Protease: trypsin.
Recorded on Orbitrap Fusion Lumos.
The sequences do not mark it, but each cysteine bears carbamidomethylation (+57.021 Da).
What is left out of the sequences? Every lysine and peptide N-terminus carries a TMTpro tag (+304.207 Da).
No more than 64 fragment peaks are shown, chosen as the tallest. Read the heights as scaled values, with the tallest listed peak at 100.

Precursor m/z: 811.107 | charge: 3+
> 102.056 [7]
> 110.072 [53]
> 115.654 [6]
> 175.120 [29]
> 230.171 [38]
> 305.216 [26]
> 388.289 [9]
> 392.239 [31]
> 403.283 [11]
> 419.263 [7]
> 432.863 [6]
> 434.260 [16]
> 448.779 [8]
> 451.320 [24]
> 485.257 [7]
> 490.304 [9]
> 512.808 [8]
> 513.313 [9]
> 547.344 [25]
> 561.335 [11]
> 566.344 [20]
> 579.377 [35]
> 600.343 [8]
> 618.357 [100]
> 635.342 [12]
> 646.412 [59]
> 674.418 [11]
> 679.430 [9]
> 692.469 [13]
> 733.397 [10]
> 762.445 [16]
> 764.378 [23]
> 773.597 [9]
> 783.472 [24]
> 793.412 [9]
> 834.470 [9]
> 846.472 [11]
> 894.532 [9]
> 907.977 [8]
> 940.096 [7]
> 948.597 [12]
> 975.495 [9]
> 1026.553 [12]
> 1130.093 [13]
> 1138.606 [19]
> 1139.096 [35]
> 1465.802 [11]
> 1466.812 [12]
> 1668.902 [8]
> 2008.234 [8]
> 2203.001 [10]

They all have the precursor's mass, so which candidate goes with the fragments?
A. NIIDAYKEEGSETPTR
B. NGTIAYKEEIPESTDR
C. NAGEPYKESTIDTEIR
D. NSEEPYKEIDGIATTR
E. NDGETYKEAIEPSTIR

D, that is, NSEEPYKEIDGIATTR. Matching b and y ions: 2 for A, 2 for B, 3 for C, 11 for D and 2 for E.

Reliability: firm, 99%
Explained peaks: y6 at 618.36, y1 at 175.12, tag ion at 305.22, b4 at 764.38, b3 at 635.34, y5 at 561.34, y8 at 846.47, y7 at 733.40, y12^2 at 834.47, y9 at 975.50, b8^2 at 793.41, y6-H2O at 600.34, b1 at 419.26, imm. E at 102.06
Probably mixed in: EIVHIQAGQCGNQIGAK, 3+, precursor 811.12. Ions: y1 at 451.32, b2 at 547.34, y3 at 579.38, b3 at 646.41, y4 at 692.47, b4 at 783.47